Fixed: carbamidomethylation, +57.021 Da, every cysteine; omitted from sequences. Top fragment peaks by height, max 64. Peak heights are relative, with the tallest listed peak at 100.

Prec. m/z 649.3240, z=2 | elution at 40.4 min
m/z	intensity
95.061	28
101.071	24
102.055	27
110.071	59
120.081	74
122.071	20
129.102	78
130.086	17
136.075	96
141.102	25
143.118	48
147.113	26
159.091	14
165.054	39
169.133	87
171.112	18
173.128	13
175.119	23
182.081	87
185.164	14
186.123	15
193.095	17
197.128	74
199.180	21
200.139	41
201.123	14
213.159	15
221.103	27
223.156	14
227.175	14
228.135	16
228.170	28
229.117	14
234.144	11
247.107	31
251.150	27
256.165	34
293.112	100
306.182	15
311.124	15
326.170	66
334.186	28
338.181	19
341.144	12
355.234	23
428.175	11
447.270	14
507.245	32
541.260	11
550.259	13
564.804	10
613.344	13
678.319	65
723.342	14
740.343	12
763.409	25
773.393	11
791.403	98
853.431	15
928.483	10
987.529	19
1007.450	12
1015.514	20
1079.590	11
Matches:
#1 HISPDQLPVEY (very high)
Modifications: none; Molecular formula: C59H88N14O19; Theoretical neutral mass: 1296.6350 Da; Bonds covered: 7 of 10; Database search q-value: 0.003; Neutral mass: 1296.633 Da
Ion assignments:
- y1, 182.081
- y2, 311.124
- y4, 507.245
- b2, 251.150
- b3, 338.181
- b5, 550.259
- b6, 678.319
- b7, 791.403
- b9, 987.529
- y2-H2O, 293.112
- b7-H2O, 773.393
- a2, 223.156
- a7, 763.409
- int(PVE), 326.170
- int(PDQ), 341.144
- int(SPDQ), 428.175
- Imm-Q, 101.071
- Imm-E, 102.055
- Imm-H, 110.071
- Imm-Y, 136.075

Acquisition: Conditions of this sample: material: liver. The peptides result from digestion with trypsin. How were the ions fragmented? By HCD.